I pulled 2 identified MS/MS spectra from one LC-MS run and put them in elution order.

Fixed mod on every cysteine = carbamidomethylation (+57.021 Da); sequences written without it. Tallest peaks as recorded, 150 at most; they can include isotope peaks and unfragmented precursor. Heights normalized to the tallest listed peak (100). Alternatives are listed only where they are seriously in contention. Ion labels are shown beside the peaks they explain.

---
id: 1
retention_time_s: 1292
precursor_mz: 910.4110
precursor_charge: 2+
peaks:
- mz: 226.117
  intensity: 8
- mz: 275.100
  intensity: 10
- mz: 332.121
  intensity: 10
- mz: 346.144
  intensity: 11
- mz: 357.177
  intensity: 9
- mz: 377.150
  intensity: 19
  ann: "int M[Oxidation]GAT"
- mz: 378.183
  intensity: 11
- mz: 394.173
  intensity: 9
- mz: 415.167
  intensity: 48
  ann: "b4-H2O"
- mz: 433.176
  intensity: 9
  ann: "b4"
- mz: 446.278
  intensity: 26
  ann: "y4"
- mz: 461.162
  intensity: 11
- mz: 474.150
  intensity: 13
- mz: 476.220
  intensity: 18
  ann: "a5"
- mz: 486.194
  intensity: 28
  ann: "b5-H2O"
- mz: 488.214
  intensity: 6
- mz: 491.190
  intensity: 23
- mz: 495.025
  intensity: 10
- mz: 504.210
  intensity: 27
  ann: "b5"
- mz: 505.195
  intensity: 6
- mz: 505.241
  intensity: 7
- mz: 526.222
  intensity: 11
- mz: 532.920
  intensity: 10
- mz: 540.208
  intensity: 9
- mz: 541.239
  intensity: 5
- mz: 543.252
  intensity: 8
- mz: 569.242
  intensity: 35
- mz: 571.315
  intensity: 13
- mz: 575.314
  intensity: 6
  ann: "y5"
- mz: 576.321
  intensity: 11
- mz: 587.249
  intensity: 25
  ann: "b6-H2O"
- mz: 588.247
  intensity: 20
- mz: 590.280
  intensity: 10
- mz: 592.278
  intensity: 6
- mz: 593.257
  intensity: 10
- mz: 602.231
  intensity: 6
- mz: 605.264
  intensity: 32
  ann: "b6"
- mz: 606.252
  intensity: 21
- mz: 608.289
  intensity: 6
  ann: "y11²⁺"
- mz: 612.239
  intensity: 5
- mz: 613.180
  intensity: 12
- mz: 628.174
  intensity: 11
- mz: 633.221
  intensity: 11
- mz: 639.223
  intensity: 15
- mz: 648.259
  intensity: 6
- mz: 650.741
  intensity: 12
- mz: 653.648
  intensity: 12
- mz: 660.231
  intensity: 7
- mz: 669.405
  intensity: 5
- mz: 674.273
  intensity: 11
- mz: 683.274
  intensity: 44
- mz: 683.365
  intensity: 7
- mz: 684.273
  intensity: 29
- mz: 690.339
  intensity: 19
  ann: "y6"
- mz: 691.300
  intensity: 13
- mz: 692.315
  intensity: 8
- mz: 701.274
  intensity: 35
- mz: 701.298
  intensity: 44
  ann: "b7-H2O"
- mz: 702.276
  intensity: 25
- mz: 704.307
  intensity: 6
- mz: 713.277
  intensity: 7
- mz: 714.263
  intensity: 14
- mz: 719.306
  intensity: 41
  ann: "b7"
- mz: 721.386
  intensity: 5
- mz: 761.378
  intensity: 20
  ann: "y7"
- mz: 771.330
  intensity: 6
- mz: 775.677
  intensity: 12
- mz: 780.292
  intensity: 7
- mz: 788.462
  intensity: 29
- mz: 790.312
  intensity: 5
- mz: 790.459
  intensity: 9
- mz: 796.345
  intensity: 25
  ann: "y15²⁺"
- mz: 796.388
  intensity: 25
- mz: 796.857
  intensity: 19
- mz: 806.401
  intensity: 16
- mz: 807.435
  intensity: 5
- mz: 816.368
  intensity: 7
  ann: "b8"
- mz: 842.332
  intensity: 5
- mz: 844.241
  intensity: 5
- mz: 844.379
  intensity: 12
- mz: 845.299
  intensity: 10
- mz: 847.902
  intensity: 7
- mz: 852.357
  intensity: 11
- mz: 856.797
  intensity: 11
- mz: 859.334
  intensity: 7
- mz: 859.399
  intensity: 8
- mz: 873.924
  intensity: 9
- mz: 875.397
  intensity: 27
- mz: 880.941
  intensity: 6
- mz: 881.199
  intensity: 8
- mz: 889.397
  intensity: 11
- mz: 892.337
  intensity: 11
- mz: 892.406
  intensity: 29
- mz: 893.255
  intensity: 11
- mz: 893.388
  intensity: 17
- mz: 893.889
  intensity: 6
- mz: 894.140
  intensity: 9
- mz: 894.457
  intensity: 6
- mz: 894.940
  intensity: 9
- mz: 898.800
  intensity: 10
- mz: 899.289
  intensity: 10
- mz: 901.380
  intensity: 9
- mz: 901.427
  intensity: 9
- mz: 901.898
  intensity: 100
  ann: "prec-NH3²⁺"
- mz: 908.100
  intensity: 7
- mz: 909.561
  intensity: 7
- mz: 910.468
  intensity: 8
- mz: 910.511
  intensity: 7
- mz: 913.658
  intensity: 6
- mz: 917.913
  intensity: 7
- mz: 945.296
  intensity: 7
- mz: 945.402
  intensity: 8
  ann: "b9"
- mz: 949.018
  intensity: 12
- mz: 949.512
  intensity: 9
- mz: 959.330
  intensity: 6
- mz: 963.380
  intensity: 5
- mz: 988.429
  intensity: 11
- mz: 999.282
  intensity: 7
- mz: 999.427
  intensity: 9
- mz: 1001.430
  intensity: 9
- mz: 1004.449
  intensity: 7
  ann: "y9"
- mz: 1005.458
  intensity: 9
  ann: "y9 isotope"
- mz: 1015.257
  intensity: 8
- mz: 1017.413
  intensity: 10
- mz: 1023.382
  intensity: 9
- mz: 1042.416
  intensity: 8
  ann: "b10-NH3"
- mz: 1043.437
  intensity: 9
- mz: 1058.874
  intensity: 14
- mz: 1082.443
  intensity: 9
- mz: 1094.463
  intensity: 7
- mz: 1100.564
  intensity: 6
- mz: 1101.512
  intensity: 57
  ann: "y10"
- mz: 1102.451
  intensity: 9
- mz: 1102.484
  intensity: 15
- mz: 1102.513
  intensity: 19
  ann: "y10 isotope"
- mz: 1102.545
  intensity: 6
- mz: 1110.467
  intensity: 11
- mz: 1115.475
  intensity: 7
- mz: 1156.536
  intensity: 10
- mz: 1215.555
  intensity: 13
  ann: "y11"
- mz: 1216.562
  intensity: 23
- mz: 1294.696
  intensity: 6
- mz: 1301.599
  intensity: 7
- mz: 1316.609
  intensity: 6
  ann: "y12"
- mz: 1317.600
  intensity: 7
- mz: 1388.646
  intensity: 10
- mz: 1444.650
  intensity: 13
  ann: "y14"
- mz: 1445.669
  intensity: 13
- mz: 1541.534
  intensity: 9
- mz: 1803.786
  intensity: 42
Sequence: EVM[Oxidation]GATNPENADEGTIR
Reliability: 99%

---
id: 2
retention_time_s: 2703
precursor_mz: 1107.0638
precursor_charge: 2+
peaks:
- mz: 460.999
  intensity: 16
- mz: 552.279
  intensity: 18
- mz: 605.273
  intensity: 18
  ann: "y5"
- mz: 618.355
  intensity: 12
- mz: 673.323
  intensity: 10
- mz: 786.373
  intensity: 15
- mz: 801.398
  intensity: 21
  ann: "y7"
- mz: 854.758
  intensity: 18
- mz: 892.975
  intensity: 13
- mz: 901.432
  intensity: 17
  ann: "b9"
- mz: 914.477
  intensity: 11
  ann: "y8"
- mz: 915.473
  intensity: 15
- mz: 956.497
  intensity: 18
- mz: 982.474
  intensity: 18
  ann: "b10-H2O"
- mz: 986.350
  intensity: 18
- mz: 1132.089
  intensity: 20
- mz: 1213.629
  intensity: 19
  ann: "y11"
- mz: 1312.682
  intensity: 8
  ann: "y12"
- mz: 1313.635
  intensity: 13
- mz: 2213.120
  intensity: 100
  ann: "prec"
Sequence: TITQAEADAVGEILPVEAEEK
Reliability: 90%

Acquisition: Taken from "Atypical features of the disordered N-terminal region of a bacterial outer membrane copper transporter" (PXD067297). This one is from Caulobacter vibrioides NA1000. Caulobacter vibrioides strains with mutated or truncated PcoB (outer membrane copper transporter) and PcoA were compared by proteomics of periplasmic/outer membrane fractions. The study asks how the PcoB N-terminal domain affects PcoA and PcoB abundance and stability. Recorded for this sample: strain: NA1000; medium: PYE. Digested with trypsin. Instrument used: timsTOF Pro.